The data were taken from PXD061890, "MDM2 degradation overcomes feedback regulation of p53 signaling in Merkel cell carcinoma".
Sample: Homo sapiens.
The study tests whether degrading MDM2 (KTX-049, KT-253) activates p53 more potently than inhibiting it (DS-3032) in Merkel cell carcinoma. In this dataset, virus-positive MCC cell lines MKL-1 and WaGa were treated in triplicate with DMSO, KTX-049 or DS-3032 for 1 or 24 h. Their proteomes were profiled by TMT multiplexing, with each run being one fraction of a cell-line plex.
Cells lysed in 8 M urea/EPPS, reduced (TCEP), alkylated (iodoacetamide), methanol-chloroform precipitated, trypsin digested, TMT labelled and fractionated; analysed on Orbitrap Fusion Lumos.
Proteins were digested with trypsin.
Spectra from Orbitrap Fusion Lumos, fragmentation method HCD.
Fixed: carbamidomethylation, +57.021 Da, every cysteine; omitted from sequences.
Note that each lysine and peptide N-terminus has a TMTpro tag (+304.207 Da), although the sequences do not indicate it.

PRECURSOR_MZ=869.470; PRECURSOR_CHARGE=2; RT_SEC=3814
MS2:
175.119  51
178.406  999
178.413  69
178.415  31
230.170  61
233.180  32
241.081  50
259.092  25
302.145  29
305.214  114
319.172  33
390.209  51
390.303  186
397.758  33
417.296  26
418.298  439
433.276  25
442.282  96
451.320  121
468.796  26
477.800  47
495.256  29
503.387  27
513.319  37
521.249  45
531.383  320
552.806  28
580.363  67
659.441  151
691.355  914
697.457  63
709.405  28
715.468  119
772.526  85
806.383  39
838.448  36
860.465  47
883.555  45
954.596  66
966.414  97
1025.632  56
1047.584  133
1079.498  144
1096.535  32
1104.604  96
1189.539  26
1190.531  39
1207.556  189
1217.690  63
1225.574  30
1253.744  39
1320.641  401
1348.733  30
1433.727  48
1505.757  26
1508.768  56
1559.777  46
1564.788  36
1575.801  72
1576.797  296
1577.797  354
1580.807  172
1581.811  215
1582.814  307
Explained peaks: 175.119 = y1 +R, 319.172 = y3 +SG, 390.209 = y4 +A, 521.249 = y5 +M, 691.355 = y7 +GI, 806.383 = y8 +D, 966.414 = y9 +C, 1079.498 = y10 +L, 1207.556 = y11 +Q, 1320.641 = y12 +I, 418.298 = b1 +I, 531.383 = b2 +I, 659.441 = b3 +Q, 772.526 = b4 +L, 1047.584 = b6 +CD, 1104.604 = b7 +G, 1217.690 = b8 +I, 1348.733 = b9 +M, 302.145 = y3-NH3, 1189.539 = y11-H2O, 1190.531 = y11-NH3, 390.303 = a1, 503.387 = a2, 860.465 = precursor-H2O(2+), 305.214 = cleaved tag
Interpretation: IIQLCDGIMASGR (0.99)
Formula: C67[13C]7H129N19[15N]2O22S2
Monoisotopic mass: 1736.9238 Da
Explained intensity: 49%
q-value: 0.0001
Protein's organism: Homo sapiens
Observed mass: 1736.925 Da
Residues whose order the peaks leave open: S11-G12